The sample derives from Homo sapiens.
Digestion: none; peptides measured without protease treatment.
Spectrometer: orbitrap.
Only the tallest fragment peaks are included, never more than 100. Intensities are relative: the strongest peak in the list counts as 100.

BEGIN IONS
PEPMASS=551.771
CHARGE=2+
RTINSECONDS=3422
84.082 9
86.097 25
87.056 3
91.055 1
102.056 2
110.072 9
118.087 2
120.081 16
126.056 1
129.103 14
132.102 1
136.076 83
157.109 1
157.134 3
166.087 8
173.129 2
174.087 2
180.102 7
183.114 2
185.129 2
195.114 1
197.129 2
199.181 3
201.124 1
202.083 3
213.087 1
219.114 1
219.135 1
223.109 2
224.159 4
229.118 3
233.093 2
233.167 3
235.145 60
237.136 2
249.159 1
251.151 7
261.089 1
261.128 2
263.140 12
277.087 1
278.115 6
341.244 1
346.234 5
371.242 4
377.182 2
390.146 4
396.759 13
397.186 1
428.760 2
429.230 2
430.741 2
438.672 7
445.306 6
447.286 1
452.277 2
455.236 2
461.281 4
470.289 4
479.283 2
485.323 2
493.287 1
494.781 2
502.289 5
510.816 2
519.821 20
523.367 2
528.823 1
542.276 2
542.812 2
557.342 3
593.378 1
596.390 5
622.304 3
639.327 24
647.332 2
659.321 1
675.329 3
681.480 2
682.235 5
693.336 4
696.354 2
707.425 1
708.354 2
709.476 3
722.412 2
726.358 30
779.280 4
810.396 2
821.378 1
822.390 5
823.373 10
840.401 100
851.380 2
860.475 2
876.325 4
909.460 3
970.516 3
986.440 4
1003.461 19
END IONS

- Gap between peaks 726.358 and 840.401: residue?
  Subtraction gives 114.043, which matches the residue mass of asparagine (N) (114.043).

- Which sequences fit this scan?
    VYNSPRGYF [99%]

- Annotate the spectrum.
  166.087 → y1
542.276 → y4
639.327 → y5
726.358 → y6
840.401 → y7
1003.461 → y8
263.140 → b2
377.182 → b3
622.304 → y5-NH3
708.354 → y6-H2O
822.390 → y7-H2O
823.373 → y7-NH3
986.440 → y8-NH3
235.145 → a2
174.087 → int NS-CO
202.083 → int NS
278.115 → int YN
455.236 → int NSPR
87.056 → Imm-N
120.081 → Imm-F
136.076 → Imm-Y